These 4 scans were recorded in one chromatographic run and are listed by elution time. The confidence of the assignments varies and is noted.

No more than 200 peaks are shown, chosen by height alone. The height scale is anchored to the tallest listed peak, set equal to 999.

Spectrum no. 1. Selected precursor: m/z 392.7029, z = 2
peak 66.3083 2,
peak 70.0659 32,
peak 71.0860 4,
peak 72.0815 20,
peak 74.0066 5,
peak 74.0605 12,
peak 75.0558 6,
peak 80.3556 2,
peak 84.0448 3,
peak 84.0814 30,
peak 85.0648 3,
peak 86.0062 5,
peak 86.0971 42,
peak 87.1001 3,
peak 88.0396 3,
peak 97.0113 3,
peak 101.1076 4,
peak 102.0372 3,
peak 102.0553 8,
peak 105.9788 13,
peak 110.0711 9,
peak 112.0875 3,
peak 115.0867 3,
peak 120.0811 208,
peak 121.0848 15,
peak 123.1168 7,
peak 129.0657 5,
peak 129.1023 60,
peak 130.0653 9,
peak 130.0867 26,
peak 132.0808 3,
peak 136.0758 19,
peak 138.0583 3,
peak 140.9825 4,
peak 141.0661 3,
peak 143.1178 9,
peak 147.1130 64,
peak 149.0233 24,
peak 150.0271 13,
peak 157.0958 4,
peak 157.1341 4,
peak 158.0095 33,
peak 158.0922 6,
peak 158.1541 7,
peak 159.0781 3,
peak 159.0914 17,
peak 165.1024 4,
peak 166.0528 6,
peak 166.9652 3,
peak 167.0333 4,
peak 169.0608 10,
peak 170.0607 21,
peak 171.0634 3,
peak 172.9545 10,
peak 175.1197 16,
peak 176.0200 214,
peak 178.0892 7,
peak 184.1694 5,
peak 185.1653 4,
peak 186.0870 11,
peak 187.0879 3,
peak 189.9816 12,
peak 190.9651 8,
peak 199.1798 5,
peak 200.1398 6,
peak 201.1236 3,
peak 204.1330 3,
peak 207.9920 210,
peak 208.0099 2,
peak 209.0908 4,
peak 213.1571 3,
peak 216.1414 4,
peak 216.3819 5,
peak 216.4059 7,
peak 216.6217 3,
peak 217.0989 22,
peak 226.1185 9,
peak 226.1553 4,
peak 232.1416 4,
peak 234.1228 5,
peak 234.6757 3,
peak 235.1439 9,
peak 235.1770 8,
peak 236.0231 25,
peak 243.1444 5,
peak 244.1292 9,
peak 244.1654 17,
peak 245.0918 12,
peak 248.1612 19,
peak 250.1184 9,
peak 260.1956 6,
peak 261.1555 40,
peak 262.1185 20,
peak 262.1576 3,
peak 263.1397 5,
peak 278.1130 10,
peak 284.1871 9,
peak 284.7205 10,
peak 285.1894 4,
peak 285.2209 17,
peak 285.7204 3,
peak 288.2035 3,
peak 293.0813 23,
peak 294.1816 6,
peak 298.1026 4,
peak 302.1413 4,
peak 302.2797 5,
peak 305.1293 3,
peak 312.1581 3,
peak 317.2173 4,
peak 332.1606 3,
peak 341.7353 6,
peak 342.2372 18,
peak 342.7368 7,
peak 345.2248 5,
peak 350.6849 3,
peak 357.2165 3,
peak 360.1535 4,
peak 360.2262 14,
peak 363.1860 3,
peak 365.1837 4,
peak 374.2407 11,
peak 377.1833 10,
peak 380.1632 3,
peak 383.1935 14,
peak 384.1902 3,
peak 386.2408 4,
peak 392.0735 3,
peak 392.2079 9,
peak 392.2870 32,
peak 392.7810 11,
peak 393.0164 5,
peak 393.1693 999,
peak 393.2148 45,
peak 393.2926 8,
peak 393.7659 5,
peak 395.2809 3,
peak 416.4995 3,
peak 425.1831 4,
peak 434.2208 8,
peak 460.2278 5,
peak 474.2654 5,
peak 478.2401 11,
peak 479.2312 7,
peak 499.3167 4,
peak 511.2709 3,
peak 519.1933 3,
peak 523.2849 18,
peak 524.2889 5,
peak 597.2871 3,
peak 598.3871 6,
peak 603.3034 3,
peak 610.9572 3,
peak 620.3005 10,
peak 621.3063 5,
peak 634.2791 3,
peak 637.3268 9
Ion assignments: nothing assigned
Putative IDs: unassigned

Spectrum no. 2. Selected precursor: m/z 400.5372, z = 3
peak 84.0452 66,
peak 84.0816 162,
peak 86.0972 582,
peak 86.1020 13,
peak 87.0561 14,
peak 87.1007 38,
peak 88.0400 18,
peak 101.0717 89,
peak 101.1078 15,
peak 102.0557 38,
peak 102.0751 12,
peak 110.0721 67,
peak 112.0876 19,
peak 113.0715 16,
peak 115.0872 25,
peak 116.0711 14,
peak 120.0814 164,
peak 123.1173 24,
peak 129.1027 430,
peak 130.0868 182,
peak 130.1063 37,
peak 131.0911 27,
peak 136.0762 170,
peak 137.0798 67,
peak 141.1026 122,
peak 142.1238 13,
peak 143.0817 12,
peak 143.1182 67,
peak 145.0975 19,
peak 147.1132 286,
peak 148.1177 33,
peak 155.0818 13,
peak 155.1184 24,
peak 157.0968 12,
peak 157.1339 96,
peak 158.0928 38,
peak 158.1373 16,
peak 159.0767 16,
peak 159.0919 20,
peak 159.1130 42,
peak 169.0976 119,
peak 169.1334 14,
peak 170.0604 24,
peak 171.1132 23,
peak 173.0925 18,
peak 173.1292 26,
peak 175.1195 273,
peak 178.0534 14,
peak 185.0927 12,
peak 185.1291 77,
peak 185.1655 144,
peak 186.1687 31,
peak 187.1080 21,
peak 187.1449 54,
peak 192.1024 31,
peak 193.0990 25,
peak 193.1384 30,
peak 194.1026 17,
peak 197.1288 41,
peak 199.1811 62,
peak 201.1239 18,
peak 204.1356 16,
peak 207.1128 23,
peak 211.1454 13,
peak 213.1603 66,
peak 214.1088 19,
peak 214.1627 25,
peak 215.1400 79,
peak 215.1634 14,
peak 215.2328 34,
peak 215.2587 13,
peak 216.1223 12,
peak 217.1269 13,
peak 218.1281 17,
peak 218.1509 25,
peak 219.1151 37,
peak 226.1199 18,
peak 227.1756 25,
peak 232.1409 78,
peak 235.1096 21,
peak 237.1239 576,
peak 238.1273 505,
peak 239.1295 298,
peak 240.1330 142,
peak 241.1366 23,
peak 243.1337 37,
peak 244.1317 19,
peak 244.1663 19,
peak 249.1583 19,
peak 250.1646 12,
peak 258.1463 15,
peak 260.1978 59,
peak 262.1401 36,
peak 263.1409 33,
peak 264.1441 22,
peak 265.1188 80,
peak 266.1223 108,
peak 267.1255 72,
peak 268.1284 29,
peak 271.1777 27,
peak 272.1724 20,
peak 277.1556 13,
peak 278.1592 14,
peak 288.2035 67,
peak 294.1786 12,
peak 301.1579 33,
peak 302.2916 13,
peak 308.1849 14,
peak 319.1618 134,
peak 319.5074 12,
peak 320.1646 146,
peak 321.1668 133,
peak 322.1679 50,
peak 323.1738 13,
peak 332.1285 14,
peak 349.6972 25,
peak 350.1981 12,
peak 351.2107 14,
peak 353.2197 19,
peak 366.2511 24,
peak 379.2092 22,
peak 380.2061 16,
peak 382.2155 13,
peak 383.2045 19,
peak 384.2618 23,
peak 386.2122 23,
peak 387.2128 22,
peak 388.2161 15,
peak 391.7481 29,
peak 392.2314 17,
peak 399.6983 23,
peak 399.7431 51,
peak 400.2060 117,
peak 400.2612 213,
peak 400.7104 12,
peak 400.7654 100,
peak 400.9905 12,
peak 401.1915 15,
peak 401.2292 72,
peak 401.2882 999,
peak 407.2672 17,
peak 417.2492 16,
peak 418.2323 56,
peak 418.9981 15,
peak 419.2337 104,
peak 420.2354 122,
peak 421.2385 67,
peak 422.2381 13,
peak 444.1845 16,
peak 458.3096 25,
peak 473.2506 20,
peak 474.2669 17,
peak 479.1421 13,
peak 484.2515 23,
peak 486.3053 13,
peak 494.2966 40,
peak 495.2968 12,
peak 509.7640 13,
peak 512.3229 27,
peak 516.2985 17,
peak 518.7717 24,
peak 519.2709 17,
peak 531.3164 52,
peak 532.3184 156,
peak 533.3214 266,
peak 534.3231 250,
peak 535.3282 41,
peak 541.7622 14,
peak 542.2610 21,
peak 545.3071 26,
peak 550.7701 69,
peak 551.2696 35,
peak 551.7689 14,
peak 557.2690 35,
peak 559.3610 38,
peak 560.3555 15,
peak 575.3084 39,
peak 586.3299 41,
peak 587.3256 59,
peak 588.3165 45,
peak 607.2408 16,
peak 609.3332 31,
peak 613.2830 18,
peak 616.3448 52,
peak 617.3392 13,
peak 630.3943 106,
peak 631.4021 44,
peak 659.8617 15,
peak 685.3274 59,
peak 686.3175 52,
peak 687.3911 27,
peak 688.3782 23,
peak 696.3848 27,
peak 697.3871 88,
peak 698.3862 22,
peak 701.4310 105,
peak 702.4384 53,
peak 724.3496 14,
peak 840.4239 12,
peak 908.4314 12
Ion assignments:
y1: 147.1132
y2: 260.1978
y3: 407.2672
y3^2+: 204.1356
y4: 494.2966
y6: 724.3496
y9^2+: 550.7701
y1-18: 129.1027
y1-17: 130.0868
y9-64^2+: 518.7717
y9-18^2+: 541.7622
y9-17^2+: 542.2610
b2-17: 211.1454
imm K-17: 84.0816
imm L/I: 86.0972
imm D: 88.0400
imm K: 101.1078
imm F: 120.0814
imm L/I isotope: 87.1007
y1-18 isotope: 130.1063
y1-17 isotope: 131.0911
y1 isotope: 148.1177
y4 isotope: 495.2968
y9-64^2+ isotope: 519.2709
y9^2+ isotope: 551.2696
y9^2+ 2nd isotope: 551.7689
Putative IDs:
1) VKTM[+15.9949]DDSFLK: 0.80
2) anything else: 0.20

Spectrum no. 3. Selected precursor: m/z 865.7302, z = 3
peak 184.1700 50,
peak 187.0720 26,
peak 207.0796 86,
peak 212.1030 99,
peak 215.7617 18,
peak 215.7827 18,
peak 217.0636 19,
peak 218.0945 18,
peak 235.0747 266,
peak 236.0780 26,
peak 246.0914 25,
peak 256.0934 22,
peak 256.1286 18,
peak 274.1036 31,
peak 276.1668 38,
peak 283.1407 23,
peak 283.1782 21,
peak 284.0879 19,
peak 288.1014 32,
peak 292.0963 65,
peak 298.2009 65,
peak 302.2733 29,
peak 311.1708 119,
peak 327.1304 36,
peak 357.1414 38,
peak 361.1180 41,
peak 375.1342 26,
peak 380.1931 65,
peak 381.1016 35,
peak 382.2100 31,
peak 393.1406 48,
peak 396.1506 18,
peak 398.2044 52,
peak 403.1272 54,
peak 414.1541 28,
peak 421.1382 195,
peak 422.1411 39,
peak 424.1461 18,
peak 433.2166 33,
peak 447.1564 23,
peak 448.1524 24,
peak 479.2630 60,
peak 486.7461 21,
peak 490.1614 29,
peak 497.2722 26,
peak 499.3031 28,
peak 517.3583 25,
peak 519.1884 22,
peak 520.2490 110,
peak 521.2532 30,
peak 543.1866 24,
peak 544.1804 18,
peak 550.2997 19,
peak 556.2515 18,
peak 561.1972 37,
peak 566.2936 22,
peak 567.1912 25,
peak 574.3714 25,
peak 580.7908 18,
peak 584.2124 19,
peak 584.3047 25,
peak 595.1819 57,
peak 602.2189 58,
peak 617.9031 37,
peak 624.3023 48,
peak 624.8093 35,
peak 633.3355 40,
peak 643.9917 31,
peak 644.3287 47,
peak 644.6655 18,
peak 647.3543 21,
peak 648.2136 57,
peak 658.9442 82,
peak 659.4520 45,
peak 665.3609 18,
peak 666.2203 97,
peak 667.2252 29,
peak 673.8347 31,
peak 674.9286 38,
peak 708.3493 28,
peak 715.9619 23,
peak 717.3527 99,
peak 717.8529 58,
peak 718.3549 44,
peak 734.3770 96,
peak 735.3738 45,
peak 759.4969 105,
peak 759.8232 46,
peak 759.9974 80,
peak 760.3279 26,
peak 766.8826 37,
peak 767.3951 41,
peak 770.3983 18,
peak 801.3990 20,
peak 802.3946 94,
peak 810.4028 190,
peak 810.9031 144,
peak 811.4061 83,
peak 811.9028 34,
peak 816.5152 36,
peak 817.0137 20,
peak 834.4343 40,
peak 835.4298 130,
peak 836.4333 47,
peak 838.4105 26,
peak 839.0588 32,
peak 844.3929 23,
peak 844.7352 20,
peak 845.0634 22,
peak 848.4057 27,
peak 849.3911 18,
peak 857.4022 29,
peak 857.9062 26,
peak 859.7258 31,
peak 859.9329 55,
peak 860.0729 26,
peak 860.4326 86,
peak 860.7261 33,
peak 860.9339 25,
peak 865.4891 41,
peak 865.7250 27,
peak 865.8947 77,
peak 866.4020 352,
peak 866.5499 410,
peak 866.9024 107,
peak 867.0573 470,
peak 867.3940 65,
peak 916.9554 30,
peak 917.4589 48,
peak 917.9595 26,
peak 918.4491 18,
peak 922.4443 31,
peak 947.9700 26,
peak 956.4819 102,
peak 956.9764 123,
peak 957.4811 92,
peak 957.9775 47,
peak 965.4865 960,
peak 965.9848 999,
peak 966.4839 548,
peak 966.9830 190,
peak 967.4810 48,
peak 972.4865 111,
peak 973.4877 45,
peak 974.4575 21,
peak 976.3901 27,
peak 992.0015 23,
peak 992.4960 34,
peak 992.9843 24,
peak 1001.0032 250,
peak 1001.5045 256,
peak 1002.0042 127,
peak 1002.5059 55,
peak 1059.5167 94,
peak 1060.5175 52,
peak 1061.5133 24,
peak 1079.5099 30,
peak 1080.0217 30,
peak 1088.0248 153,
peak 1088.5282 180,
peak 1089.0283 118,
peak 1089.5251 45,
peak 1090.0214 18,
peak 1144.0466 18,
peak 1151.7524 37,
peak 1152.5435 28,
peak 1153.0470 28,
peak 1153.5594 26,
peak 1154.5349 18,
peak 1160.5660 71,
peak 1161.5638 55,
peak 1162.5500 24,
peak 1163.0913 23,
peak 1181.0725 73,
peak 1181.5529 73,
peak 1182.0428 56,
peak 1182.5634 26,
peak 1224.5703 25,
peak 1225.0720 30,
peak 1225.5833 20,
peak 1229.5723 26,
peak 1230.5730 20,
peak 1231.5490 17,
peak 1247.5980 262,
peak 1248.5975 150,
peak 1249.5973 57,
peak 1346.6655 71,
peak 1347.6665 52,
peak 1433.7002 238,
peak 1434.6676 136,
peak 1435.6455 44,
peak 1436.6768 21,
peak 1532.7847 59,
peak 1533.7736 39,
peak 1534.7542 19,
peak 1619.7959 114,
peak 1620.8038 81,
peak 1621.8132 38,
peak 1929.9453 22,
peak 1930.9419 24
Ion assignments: nothing assigned
Putative IDs: unidentified

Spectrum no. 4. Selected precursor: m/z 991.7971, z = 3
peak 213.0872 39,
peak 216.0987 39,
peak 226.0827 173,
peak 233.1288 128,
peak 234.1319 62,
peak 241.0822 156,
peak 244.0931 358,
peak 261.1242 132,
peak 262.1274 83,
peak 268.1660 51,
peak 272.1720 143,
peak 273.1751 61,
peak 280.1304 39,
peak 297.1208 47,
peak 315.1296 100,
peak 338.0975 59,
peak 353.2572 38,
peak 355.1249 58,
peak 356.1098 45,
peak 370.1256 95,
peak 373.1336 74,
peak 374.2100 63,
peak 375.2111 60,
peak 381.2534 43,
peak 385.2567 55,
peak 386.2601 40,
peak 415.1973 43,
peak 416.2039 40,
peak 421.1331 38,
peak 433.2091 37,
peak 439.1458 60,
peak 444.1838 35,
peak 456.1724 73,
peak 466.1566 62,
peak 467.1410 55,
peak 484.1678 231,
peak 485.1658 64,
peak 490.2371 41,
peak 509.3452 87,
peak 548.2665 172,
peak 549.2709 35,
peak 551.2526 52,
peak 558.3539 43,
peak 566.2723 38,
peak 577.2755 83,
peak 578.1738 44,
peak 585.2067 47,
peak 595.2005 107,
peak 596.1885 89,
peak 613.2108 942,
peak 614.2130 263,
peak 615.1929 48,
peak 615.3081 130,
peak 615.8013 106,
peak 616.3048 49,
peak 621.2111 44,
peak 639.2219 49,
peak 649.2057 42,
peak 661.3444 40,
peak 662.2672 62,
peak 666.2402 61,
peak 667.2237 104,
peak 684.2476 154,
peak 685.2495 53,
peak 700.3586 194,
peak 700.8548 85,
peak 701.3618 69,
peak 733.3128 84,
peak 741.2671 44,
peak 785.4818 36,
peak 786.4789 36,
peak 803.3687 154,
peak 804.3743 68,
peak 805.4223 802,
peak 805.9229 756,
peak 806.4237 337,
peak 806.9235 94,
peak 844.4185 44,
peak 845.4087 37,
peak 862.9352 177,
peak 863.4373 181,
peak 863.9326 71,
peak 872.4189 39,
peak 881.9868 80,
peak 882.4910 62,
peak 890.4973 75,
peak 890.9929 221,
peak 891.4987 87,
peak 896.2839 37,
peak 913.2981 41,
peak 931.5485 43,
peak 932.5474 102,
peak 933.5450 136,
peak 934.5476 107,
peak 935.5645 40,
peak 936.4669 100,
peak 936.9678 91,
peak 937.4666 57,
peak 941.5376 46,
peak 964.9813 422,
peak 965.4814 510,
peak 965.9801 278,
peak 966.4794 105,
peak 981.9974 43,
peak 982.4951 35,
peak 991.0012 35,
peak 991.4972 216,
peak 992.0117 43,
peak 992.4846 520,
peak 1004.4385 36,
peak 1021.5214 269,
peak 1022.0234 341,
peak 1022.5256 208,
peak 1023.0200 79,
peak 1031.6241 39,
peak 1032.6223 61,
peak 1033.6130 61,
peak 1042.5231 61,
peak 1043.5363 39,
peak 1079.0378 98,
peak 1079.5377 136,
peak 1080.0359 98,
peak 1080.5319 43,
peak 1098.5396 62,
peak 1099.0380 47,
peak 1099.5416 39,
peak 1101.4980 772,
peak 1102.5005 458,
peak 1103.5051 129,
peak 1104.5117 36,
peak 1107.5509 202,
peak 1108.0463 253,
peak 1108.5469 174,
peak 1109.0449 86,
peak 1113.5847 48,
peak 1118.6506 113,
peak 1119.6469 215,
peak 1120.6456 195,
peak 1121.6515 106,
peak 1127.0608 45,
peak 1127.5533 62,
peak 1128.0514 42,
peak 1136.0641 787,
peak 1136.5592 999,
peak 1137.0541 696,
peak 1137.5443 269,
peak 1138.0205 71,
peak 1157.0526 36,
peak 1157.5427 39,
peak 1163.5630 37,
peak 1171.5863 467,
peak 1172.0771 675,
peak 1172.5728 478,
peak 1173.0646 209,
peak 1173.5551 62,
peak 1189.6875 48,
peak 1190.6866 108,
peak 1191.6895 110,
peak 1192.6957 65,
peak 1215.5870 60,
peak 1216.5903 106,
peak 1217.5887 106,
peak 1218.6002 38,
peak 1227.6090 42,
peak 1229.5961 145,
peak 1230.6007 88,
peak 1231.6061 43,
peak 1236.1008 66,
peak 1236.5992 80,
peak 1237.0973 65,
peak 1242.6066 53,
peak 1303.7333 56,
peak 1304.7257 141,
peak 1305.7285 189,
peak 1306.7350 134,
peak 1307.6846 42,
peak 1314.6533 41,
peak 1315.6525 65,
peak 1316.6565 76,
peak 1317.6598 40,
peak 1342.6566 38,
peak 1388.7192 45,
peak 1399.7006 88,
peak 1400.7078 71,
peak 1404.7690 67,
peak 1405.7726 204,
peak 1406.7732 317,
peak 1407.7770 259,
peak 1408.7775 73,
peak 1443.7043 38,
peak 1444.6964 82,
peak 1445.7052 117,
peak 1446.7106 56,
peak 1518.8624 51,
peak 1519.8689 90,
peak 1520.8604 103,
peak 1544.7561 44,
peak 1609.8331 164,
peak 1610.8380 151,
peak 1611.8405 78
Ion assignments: nothing assigned
Putative IDs: unassigned

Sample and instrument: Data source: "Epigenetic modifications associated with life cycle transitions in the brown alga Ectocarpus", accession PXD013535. Sample species: Ectocarpus siliculosus. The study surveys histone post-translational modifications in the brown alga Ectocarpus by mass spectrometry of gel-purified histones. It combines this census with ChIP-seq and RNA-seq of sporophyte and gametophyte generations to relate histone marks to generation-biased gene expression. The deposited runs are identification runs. Sample conditions: strain: Ec32; material: histones from isolated nuclei; extract: acid-extracted histones, SDS-PAGE gel band, protease digest. The digestion used trypsin. Note that the data were acquired on Q Exactive HF-X with HCD fragmentation.